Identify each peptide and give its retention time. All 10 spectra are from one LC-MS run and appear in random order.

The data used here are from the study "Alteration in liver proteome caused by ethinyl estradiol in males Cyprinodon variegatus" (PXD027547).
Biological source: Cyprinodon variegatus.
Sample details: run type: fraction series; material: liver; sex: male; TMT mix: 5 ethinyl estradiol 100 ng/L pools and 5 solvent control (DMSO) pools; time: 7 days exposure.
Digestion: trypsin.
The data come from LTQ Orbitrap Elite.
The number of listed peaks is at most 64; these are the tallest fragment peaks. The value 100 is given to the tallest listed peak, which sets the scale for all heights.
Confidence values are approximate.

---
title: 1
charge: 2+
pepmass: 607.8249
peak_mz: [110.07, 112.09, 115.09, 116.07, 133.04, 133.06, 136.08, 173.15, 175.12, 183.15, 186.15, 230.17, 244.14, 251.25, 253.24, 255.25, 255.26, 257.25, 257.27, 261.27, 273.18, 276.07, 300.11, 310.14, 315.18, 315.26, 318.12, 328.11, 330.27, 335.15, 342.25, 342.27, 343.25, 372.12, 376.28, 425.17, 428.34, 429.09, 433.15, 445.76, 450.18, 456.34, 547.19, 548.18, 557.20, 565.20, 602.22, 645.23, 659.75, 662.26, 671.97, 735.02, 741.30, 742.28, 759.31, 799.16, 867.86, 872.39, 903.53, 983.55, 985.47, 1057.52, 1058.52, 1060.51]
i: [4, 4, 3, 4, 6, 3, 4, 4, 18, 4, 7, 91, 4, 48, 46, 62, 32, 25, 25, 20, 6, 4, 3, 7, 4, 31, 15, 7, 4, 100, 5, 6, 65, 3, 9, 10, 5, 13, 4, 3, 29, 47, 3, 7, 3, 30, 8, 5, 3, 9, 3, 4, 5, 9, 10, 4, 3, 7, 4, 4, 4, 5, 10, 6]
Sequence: [TMT6plex]-LLPPN[Deamidated]DC[Carbamidomethyl]R
Assignment confidence: 0.98
Also possible: -
Peak labels: 112.09 Imm-R-NH3; 133.04 Imm-C(cam); 175.12 y1; 230.17 cleaved tag; 276.07 int. DC[Carbamidomethyl]; 310.14 int. PPN[Deamidated]; 315.26 a1; 318.12 y2-NH3; 328.11 int. PN[Deamidated]D; 335.15 y2; 343.25 b1; 425.17 int. PPN[Deamidated]D; 428.34 a2; 433.15 y3-NH3; 450.18 y3; 456.34 b2; 547.19 y4-H2O; 548.18 y4-NH3; 565.20 y4; 645.23 y5-NH3; 662.26 y5; 741.30 y6-H2O; 742.28 y6-NH3; 759.31 y6; 872.39 y7
Retention time: 90.5 min

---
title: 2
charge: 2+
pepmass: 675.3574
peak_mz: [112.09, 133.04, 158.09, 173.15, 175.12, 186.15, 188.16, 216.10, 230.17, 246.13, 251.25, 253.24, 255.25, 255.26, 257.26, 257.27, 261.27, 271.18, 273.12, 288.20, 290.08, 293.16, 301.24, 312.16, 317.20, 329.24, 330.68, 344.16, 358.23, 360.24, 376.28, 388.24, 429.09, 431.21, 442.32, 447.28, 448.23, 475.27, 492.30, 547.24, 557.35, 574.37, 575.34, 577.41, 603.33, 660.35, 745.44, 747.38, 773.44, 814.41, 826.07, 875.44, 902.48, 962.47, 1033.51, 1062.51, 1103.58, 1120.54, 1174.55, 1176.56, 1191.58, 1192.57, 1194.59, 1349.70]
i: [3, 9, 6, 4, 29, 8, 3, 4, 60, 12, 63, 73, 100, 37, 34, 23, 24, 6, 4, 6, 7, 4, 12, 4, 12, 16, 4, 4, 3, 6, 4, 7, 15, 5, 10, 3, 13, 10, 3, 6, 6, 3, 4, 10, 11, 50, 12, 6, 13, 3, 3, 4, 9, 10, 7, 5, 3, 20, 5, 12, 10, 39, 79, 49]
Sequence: [TMT6plex]-SASQGIEC[Carbamidomethyl]IR
Assignment confidence: 0.99
Also possible: -
Peak labels: 112.09 Imm-R-NH3; 133.04 Imm-C(cam); 158.09 y1-NH3; 175.12 y1; 230.17 cleaved tag; 271.18 y2-NH3; 273.12 int. SQG; 288.20 y2; 317.20 b1; 344.16 int. ASQG; 360.24 a2; 388.24 b2; 431.21 y3-NH3; 447.28 a3; 448.23 y3; 475.27 b3; 575.34 a4; 603.33 b4; 660.35 b5; 745.44 a6; 747.38 y6; 773.44 b6; 875.44 y7; 902.48 b7; 962.47 y8; 1033.51 y9; 1062.51 b8; 1349.70 precursor
Retention time: 68.1 min

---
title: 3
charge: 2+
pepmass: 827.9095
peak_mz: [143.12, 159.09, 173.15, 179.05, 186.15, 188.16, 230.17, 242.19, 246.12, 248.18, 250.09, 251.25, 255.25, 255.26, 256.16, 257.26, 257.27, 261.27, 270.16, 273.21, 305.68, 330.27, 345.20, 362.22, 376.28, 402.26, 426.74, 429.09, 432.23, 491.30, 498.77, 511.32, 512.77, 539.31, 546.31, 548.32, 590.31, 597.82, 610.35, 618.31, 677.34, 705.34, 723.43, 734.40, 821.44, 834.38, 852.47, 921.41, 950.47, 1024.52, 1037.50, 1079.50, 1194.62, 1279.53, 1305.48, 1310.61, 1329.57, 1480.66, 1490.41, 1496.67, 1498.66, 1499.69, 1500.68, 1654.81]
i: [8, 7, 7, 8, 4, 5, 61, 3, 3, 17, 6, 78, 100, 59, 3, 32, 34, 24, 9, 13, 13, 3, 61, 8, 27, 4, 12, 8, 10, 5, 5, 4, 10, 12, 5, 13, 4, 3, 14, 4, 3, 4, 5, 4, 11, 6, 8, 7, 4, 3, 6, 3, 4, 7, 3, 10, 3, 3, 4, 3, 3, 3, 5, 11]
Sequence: [TMT6plex]-N[Deamidated]SWSESWGDK[TMT6plex]
Assignment confidence: 0.99
Also possible: -
Peak labels: 159.09 Imm-W; 230.17 cleaved tag; 345.20 b1; 376.28 y1; 432.23 b2; 491.30 y2; 548.32 y3; 590.31 a3; 618.31 b3; 677.34 a4; 705.34 b4; 734.40 y4; 821.44 y5; 834.38 b5; 921.41 b6; 950.47 y6; 1037.50 y7; 1279.53 b9; 1310.61 y9; 1654.81 precursor
Retention time: 117.5 min

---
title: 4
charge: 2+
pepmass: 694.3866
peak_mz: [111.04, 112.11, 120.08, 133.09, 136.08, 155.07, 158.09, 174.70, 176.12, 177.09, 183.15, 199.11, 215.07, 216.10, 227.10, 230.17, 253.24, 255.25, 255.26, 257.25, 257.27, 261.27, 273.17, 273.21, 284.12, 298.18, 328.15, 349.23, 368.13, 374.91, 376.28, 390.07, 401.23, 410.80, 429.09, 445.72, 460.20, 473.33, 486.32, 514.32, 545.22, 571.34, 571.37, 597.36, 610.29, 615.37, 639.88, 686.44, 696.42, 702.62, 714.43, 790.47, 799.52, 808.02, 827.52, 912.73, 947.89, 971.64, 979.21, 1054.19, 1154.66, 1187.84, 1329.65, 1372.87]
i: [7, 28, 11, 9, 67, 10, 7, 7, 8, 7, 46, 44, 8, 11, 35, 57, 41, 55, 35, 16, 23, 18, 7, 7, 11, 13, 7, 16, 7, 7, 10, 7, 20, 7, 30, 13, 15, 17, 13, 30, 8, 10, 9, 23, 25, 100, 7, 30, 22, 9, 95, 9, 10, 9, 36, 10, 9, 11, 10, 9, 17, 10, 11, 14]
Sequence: [TMT6plex]-GNLTVITPEGSA
Assignment confidence: 0.99
Also possible: -
Peak labels: 177.09 y2; 216.10 y3-H2O; 230.17 cleaved tag; 284.12 int. PEG; 328.15 int. TPE; 401.23 b2; 460.20 y5; 486.32 a3; 514.32 b3; 597.36 b4-H2O; 615.37 b4; 686.44 a5; 696.42 b5-H2O; 714.43 b5; 799.52 a6; 827.52 b6; 1154.66 b9
Retention time: 119.2 min

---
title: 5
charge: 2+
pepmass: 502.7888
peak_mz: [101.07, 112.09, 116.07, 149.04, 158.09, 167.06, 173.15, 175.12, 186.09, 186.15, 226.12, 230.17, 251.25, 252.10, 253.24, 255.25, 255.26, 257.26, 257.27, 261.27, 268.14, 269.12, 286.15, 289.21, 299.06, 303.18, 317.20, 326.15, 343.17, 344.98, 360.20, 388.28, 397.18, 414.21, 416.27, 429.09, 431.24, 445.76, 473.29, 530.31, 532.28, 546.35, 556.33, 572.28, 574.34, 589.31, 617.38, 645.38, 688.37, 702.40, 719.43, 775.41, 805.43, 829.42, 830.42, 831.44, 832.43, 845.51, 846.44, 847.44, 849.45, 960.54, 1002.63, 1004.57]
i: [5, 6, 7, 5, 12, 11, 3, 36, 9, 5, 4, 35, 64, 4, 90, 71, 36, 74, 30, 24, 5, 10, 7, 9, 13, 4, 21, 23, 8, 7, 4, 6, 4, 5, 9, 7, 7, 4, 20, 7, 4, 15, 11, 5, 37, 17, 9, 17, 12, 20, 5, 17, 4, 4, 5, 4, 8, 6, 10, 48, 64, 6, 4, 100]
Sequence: [TMT6plex]-SVGTAGQR
Assignment confidence: 0.99
Also possible: -
Peak labels: 101.07 Imm-Q; 112.09 Imm-R-NH3; 158.09 y1-NH3; 175.12 y1; 230.17 cleaved tag; 286.15 y2-NH3; 289.21 a1; 303.18 y2; 317.20 b1; 343.17 y3-NH3; 360.20 y3; 388.28 a2; 414.21 y4-NH3; 416.27 b2; 431.24 y4; 473.29 b3; 532.28 y5; 546.35 a4; 556.33 b4-H2O; 572.28 y6-NH3; 574.34 b4; 589.31 y6; 617.38 a5; 645.38 b5; 688.37 y7; 702.40 b6; 1004.57 precursor
Retention time: 34.6 min

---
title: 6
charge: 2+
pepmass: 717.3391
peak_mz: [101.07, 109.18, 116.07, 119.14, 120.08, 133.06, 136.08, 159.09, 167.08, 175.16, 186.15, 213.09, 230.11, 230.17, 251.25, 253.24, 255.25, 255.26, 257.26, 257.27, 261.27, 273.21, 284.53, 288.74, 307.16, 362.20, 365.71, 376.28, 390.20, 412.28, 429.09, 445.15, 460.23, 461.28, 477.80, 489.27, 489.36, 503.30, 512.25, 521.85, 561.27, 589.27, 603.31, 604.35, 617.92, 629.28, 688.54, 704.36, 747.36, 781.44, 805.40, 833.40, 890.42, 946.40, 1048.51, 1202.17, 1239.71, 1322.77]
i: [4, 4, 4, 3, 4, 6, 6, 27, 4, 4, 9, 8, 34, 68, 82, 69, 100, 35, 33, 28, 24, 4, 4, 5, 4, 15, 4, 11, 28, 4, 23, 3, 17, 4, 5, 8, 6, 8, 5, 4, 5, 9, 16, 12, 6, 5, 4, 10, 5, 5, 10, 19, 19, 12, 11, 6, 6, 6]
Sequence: [TMT6plex]-C[Carbamidomethyl]VNTEGWQPN
Assignment confidence: 0.99
Also possible: -
Peak labels: 101.07 Imm-Q; 133.06 y1; 159.09 Imm-W; 213.09 y2-NH3; 230.11 y2; 230.17 cleaved tag; 362.20 a1; 390.20 b1; 461.28 a2; 489.27 b2; 603.31 b3; 704.36 b4; 805.40 a5; 833.40 b5; 890.42 b6
Retention time: 102.8 min

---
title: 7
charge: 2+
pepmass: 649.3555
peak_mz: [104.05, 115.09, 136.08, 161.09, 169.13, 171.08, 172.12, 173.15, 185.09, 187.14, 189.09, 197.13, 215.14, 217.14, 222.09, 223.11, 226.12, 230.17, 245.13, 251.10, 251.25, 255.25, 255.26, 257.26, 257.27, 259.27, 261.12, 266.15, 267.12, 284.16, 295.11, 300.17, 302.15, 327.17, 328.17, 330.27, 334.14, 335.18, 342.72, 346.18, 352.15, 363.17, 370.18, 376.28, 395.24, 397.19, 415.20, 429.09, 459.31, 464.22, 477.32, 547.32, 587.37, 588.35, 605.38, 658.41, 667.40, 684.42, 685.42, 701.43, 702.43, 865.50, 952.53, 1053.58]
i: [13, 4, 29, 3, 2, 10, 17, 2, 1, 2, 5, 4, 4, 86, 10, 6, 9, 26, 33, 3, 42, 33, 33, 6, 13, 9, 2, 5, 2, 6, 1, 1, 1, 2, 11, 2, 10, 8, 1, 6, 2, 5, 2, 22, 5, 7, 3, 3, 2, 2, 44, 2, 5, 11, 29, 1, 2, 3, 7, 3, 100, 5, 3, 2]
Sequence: MLTSYPQTK[TMT6plex]
Assignment confidence: 0.99
Also possible: -
Peak labels: 104.05 Imm-M; 136.08 Imm-Y; 161.09 int. TS-CO; 171.08 int. TS-H2O; 187.14 int. LT-CO; 189.09 int. TS; 197.13 int. LT-H2O; 215.14 int. LT; 217.14 a2; 223.11 int. SY-CO; 226.12 int. PQ; 230.17 cleaved tag; 245.13 b2; 251.10 int. SY; 261.12 int. YP; 327.17 int. PQT; 328.17 b3-H2O; 334.14 int. TSY-H2O; 342.72 y4-H2O++; 346.18 b3; 352.15 int. TSY; 376.28 y1; 415.20 b4-H2O; 459.31 y2-H2O; 477.32 y2; 587.37 y3-H2O; 588.35 y3-NH3; 605.38 y3; 684.42 y4-H2O; 702.43 y4; 865.50 y5; 952.53 y6; 1053.58 y7
Retention time: 72.1 min

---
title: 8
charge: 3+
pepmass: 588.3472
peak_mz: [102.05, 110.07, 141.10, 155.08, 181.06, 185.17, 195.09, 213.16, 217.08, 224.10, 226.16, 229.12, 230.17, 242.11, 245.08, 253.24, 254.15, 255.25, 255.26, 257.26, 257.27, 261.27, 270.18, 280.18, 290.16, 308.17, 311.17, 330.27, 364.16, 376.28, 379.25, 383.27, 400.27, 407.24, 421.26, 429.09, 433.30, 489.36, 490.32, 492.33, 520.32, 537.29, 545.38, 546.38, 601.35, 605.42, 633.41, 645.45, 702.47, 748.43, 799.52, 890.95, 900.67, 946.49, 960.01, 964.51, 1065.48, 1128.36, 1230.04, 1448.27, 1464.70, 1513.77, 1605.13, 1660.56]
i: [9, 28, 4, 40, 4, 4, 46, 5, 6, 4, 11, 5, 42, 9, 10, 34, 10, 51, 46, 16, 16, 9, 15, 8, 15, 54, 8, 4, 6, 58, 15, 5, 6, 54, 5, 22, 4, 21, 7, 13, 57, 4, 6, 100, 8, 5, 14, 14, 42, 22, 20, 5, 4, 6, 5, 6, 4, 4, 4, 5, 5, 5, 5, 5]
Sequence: HGIVLIDESPGVGIK[TMT6plex]
Assignment confidence: 0.99
Also possible: -
Peak labels: 102.05 Imm-E; 110.07 Imm-H; 155.08 int. PG; 185.17 int. IV-CO; 195.09 b2; 213.16 int. IV; 217.08 int. ES; 224.10 int. SPG-H2O; 229.12 int. ID; 230.17 cleaved tag; 242.11 int. SPG; 245.08 int. DE; 254.15 int. PGV; 270.18 int. GIV; 280.18 a3; 290.16 b3-H2O; 308.17 b3; 311.17 int. PGVG; 376.28 y1; 379.25 a4; 383.27 int. GIVL; 400.27 y6++; 407.24 b4; 489.36 y2; 492.33 a5; 520.32 b5; 546.38 y3; 605.42 a6; 633.41 b6; 645.45 y4; 702.47 y5; 748.43 b7; 799.52 y6; 946.49 b9-H2O; 964.51 b9
Retention time: 109.7 min

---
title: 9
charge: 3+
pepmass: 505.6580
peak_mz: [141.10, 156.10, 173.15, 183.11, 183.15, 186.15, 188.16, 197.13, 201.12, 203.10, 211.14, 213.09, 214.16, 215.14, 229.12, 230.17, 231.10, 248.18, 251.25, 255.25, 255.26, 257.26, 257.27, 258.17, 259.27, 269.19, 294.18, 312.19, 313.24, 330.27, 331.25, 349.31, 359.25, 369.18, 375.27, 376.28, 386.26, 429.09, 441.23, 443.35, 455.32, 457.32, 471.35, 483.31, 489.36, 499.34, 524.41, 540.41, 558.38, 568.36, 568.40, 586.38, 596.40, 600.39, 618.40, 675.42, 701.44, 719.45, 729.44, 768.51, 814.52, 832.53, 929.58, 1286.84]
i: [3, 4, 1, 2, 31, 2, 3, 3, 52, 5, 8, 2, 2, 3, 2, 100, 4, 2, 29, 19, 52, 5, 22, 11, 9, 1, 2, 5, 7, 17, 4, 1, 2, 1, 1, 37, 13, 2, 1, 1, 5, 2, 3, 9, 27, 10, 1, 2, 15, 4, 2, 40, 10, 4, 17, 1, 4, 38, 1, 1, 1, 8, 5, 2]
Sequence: DIK[TMT6plex]PITEIK[TMT6plex]
Assignment confidence: 0.99
Also possible: -
Peak labels: 201.12 a2; 229.12 b2; 230.17 cleaved tag; 294.18 int. PIT-H2O; 312.19 int. PIT; 359.25 y1-NH3; 376.28 y1; 441.23 int. PITE; 471.35 y2-H2O; 489.36 y2; 558.38 a3; 568.36 b3-H2O; 568.40 int. IK[TMT6plex]P; 586.38 b3; 600.39 y3-H2O; 618.40 y3; 701.44 y4-H2O; 719.45 y4; 814.52 y5-H2O; 832.53 y5; 929.58 y6; 1286.84 y7
Retention time: 94.2 min

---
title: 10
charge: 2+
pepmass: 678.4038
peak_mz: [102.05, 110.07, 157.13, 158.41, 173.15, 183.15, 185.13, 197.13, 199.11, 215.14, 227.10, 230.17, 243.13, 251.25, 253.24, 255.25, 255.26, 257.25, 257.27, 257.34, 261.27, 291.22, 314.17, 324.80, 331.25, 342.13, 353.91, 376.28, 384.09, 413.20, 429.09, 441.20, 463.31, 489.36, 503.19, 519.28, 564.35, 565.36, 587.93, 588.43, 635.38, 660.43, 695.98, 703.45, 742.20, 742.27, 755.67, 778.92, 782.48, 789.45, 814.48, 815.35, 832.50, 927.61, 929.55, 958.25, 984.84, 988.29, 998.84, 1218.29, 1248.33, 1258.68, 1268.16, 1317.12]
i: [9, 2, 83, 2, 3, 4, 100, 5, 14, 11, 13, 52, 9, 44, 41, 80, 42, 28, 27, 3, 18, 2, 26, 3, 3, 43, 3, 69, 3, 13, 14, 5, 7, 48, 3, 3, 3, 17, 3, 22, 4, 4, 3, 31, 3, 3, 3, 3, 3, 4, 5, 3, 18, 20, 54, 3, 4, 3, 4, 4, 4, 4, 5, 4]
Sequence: ALELPEDVIK[TMT6plex]
Assignment confidence: 0.99
Also possible: -
Peak labels: 102.05 Imm-E; 157.13 a2; 185.13 b2; 199.11 int. PE-CO; 215.14 int. LE-CO; 227.10 int. PE; 230.17 cleaved tag; 243.13 int. LE; 314.17 b3; 342.13 int. PED; 376.28 y1; 441.20 int. PEDV; 489.36 y2; 588.43 y3; 703.45 y4; 814.48 y5-H2O; 832.50 y5; 929.55 y6
Retention time: 122.8 min